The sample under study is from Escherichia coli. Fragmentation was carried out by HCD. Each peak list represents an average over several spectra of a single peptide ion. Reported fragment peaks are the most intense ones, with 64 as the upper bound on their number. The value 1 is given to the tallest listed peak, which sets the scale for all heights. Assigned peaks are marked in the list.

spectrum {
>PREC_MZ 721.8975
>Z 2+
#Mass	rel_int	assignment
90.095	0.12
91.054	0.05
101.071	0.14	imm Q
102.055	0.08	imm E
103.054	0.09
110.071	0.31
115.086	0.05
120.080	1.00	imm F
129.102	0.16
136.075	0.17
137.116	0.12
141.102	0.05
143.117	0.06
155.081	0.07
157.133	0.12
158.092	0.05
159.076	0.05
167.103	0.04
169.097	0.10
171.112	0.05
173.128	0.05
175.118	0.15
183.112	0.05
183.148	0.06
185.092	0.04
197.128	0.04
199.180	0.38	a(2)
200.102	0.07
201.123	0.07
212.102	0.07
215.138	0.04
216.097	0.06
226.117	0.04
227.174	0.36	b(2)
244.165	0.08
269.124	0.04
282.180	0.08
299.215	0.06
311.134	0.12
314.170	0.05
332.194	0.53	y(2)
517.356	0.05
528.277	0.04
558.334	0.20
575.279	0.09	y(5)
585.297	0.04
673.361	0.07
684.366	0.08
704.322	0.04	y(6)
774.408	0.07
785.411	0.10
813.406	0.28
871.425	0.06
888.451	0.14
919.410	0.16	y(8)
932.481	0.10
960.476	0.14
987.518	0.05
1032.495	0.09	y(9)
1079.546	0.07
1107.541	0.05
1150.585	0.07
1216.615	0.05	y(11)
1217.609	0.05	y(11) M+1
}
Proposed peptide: LIALLSQEGADFR(+10) [almost certain, 99%]
Theoretical neutral mass: 1441.7804 Da; Share of listed intensity explained: 40%; Cleavages seen: 6 of 12